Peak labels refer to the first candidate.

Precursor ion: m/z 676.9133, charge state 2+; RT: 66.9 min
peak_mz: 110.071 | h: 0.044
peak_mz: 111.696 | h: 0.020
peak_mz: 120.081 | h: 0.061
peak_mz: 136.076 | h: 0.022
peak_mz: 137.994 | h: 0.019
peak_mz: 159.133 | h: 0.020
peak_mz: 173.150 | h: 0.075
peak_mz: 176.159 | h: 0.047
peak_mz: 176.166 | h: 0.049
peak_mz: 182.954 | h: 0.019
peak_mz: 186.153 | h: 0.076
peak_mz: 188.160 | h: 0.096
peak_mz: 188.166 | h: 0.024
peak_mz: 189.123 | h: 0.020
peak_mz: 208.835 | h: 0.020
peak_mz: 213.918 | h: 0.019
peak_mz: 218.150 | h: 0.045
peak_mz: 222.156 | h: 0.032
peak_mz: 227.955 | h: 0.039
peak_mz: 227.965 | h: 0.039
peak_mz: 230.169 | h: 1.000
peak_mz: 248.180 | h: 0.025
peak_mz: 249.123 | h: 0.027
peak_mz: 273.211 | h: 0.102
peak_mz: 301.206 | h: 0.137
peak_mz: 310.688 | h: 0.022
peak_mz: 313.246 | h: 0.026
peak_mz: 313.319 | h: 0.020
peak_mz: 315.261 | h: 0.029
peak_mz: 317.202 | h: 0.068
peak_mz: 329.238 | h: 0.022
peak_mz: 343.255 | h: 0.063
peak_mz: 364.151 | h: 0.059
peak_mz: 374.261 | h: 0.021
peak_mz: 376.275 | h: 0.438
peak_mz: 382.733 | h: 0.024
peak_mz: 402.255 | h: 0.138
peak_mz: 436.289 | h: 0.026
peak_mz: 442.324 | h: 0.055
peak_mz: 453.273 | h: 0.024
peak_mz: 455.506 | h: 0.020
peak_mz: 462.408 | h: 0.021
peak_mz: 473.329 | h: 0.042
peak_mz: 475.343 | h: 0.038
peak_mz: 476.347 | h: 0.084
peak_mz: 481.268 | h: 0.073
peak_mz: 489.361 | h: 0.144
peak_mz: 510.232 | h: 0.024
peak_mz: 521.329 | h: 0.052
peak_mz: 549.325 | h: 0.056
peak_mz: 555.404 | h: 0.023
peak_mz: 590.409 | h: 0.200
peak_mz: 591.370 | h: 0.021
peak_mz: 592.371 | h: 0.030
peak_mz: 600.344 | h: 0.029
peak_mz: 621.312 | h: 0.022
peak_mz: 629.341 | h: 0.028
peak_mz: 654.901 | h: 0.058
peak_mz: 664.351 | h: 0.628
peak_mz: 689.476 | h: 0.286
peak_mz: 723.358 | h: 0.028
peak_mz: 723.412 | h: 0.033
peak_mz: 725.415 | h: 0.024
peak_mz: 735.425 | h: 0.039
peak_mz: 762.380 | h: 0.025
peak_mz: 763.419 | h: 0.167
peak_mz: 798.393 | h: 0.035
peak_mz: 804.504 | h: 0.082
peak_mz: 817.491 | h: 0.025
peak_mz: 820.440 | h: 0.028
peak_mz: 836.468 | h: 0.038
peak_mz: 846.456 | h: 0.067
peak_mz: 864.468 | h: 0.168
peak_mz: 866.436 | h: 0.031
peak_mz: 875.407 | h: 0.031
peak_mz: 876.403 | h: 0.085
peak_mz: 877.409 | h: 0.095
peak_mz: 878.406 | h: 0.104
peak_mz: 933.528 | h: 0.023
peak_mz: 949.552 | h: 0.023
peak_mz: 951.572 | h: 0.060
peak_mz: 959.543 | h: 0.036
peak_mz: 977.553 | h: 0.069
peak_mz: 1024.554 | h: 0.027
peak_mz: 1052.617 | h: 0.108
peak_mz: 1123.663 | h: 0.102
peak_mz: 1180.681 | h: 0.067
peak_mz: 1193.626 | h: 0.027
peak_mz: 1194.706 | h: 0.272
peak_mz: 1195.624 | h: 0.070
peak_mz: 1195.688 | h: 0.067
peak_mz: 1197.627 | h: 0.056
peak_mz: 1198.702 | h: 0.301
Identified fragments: 376.275 y1 +K(tmt), 489.361 y2 +L, 590.409 y3 +T, 689.476 y4 +V, 804.504 y5 +D, 951.572 y6 +F, 1052.617 y7 +T, 301.206 b1 +(tmt)-A, 402.255 b2 +T, 549.325 b3 +F, 664.351 b4 +D, 763.419 b5 +V, 864.468 b6 +T, 977.553 b7 +L, 846.456 b6-H2O, 959.543 b7-H2O, 273.211 a1, 374.261 a2, 521.329 a3, 735.425 a5, 836.468 a6, 949.552 a7, 249.123 internal-TF, 364.151 internal-TFD, 120.081 Imm-F, 230.169 whole tag
Match: (tmt)-ATFDVTLK(tmt)
Match confidence: 99%
Elemental formula: C57[13C]8H107N11[15N]2O17 | Theoretical neutral mass: 1351.8117 Da | Cleavages seen: 7 of 7 | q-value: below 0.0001 | From protein: Aminopeptidase (Dmel\CG31198, Q8IN25) | Position in protein: 201-208 | Observed mass: 1351.812 Da

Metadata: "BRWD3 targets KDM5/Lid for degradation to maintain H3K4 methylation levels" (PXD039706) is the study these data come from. The sample derives from Drosophila melanogaster. Proteins were proteolysed with trypsin. Acquired on Orbitrap Fusion with HCD.